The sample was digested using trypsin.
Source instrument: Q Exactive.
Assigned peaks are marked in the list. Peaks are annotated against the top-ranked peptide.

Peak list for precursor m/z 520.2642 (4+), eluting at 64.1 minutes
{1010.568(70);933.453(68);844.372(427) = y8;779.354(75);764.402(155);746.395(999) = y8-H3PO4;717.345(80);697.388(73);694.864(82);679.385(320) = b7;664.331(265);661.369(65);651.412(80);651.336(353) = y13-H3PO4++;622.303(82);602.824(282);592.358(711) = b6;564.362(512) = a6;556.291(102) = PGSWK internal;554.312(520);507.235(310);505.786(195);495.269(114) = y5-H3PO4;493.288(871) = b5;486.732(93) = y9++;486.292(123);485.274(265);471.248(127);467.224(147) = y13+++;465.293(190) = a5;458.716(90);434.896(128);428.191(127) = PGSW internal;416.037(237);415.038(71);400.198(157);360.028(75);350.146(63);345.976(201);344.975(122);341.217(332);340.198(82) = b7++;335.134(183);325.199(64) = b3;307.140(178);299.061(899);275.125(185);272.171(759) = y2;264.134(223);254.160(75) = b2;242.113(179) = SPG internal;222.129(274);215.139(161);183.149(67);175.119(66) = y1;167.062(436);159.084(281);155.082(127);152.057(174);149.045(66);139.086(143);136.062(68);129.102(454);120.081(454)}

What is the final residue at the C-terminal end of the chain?
Arginine, R.

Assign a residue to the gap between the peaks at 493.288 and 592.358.
Measured gap 99.070 versus residue mass 99.068: a match to valine (V).

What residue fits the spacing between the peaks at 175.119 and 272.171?
Here the gap is 97.052, a match for proline (P) with its residue mass of 97.053.

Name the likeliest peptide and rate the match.
RPAPAVSPGSWKPGPPGS[+79.9663]PR (secure)

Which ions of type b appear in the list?
b2, b3, b5, b6 and b7.

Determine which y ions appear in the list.
y1, y2, y8, y9 and y13.

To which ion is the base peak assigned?
That peak, m/z 746.395, is y8-H3PO4: the last 8 residues (PGPPGSPR), charge 1+ after loss of phosphoric acid.

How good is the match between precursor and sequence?
Taking 520.2637 as the calculated m/z, the error equals +0.9 ppm.